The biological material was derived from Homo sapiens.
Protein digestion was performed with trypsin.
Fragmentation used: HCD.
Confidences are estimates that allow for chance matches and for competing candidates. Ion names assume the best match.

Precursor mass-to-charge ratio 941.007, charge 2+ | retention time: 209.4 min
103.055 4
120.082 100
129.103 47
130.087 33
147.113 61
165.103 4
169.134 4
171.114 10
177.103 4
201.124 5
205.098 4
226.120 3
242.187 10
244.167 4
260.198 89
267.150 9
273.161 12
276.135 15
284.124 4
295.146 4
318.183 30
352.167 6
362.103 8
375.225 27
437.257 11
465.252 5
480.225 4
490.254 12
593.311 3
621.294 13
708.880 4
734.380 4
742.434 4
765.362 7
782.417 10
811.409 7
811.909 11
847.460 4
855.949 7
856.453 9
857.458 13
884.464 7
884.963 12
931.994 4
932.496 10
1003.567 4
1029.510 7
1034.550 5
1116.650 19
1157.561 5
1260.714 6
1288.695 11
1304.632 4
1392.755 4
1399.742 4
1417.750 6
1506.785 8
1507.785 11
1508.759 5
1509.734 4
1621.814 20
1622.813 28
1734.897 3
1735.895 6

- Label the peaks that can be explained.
  147.113 y1 +K; 260.198 y2 +L; 375.225 y3 +D; 490.254 y4 +D; 621.294 y5 +M; 734.380 y6 +L; 847.460 y7 +L; 1003.567 y8 +R; 1116.650 y9 +I; 1288.695 y11 +GD; 708.880 y12++ +Q; 782.417 y13++ +F; 855.949 y14++ +F; 884.464 y15++ +G; 171.114 b2 +IG; 318.183 b3 +F; 465.252 b4 +F; 593.311 b5 +Q; 765.362 b7 +GD; 1034.550 b9 +IR; 1260.714 b11 +LL; 1506.785 b13 +MD; 1621.814 b14 +D; 811.409 b14++; 1734.897 b15 +L; 129.103 y1-H2O; 130.087 y1-NH3; 242.187 y2-H2O; 1399.742 y12-NH3; 437.257 a4; 931.994 precursor-H2O++; 932.496 precursor-NH3++; 177.103 int(GF-CO); 205.098 int(GF); 267.150 int(FF-CO); 276.135 int(FQ); 295.146 int(FF); 352.167 int(GFF); 362.103 int(MDD); 480.225 int(GFFQ); 120.082 imm. F; 811.909 b14++ isotope; 856.453 y14++ isotope; 884.963 y15++ isotope; 1507.785 b13 isotope; 1622.813 b14 isotope; 1735.895 b15 isotope

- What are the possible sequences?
    IGFFQGDIRLLMDDLK (99%)

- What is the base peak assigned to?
  The ion imm. F gives the peak at m/z 120.082; it corresponds to the immonium ion of phenylalanine.

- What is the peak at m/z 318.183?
  m/z 318.183 is assigned as b3, that is, the first 3 residues (IGF), charge 1+.

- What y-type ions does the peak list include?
  y1, y2, y3, y4, y5, y6, y7, y8, y9, y11, y12, y13, y14 and y15.

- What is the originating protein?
  Long-chain-fatty-acid--CoA ligase 1 (ACSL1, P33121), residues 341 to 356.